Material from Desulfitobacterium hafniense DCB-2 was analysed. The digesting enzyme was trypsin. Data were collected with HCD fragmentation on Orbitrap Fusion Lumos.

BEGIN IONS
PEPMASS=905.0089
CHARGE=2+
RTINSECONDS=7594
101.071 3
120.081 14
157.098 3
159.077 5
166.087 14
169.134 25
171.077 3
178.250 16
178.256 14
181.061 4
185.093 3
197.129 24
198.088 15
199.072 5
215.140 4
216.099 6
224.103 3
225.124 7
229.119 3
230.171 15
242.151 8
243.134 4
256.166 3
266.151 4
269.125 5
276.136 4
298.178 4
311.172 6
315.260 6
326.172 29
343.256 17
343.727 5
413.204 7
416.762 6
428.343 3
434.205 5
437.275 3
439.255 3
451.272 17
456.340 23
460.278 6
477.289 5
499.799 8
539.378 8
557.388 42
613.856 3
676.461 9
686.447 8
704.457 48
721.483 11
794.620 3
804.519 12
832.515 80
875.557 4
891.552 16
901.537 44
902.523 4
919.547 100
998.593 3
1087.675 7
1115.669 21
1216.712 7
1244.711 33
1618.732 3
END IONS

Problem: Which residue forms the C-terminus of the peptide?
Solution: That is phenylalanine (F).

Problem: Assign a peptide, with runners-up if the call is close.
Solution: (+229.16)-LLTFQSPVELQSAF
Assignment confidence: very high

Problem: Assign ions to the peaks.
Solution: imm. Q (101.071); imm. F (120.081); int(SP-CO) (157.098); int(SA) (159.077); y1 (166.087); int(PV-CO) (169.134); int(SP) (185.093); int(PV) (197.129); int(QS-H2O) (198.088); int(LT) (215.140); int(QS) (216.099); int(EL-H2O) (225.124); int(VE) (229.119); cleaved tag (230.171); int(LQ) (242.151); int(EL) (243.134); int(FQ) (276.136); a1 (315.260); int(PVE) (326.172); b1 (343.256); int(SPVE) (413.204); a2 (428.343); y4-H2O (434.205); int(PVEL) (439.255); b2 (456.340); b3-H2O (539.378); b3 (557.388); a4 (676.461); b4-H2O (686.447); b4 (704.457); a5 (804.519); b5 (832.515); a6 (891.552); b6-H2O (901.537); b6-NH3 (902.523); b6 (919.547); b7-H2O (998.593); a8 (1087.675); b8 (1115.669); a9 (1216.712); b9 (1244.711)

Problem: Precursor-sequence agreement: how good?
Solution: Against the calculated m/z of 905.0034, the error is +6.1 ppm.

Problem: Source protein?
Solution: NMT1/THI5 like domain protein (Dhaf_2659, B8FW73), residues 71 to 84.

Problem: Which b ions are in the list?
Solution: b1, b2, b3, b4, b5, b6, b8 and b9.